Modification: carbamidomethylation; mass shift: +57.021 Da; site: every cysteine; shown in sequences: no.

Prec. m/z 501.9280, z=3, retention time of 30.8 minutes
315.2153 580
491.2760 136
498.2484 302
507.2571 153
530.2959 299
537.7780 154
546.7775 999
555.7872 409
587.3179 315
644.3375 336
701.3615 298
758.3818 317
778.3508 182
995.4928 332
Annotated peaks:
530.2959 → y(6)
587.3179 → y(7) +G
644.3375 → y(8) +G
701.3615 → y(9) +G
758.3818 → y(10) +G
507.2571 → y(13)++ +PGT
555.7872 → y(14)++ +P
995.4928 → y(13)-H2O
498.2484 → y(13)-H2O++
546.7775 → y(14)-H2O++
Top candidate: FFVPPGTGGGGGGTPAK (prob. 90%)
Mods: none | Elemental formula: C69H102N18O20 | Monoisotopic mass: 1502.7518 Da | Matched intensity: 78% | Backbone bonds with an ion: 7 of 16 | Precursor neutral mass: 1502.762 Da | Peptide ends: one end was not made by the enzyme | Order not shown by the fragments: F1-V3, P5-T7, G12-K17

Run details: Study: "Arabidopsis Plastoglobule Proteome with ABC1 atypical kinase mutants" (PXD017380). Species of origin: Arabidopsis thaliana. The sample: strain: Col-0; time: 2.5 weeks growth; medium: soil, 16 hour photoperiod. Proteins were cut into peptides with trypsin. The instrument in this experiment was Q Exactive.